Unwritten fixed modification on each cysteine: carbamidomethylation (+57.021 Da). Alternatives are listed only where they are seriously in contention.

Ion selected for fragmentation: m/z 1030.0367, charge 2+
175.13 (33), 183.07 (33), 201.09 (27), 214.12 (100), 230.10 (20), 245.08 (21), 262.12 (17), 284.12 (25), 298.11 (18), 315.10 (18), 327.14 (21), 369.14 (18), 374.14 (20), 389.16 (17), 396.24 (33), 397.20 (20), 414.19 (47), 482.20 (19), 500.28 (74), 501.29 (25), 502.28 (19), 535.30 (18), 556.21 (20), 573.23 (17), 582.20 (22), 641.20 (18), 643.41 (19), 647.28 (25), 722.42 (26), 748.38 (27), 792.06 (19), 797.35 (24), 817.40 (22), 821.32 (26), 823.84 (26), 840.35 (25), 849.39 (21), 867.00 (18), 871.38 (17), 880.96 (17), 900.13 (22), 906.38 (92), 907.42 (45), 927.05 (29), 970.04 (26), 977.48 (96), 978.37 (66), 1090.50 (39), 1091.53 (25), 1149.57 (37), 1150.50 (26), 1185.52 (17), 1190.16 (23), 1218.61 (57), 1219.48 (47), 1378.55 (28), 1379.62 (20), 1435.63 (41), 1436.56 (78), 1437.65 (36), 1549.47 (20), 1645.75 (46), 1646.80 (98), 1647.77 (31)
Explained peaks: y1 = 175.13, y4 = 500.28, y5 = 647.28, y6 = 748.38, y7 = 849.39, y8 = 906.38, y9 = 977.48, y10 = 1090.50, y12 = 1218.61, y13 = 1378.55, y14 = 1435.63, y16 = 1645.75, y16^2 = 823.84, y17^2 = 867.00, b2 = 214.12, b3 = 327.14, b4 = 414.19, y4-H2O = 482.20, b4-H2O = 396.24, y4 iso1 = 501.29, y8 iso1 = 907.42, y9 iso1 = 978.37, y10 iso1 = 1091.53, y12 iso1 = 1219.48, y13 iso1 = 1379.62
Putative peptide: VNISPLGCGALAGTTFPIDR
Confidence: 0.99
Next best: -
Calculated monoisotopic mass: 2058.0568 Da
Error: +1.0 ppm
Explained intensity: 52%
Backbone bonds with an ion: 14 of 19
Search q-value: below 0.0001
Protein: Argininosuccinate lyase (argH, Q118A3)
Species: Trichodesmium erythraeum
Order not fixed by the main ion series: V1-N2, P5-L6, G9-A10, P17-D19

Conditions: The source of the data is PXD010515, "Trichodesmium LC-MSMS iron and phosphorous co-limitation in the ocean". The sample originates from Trichodesmium erythraeum IMS101. Trichodesmium erythraeum IMS101 was grown under replete, iron-limited, phosphorus-limited and Fe/P co-limited conditions. Cell lines had been selected under 380 or 750 ppm CO2 for about 7 years. The study compares label-free proteomes across nutrient and CO2 treatments with three biological replicates each. Digestion of the proteins employed trypsin. Acquisition instrument: Orbitrap Fusion. MS2 resolution: low (0.5 m/z tolerance).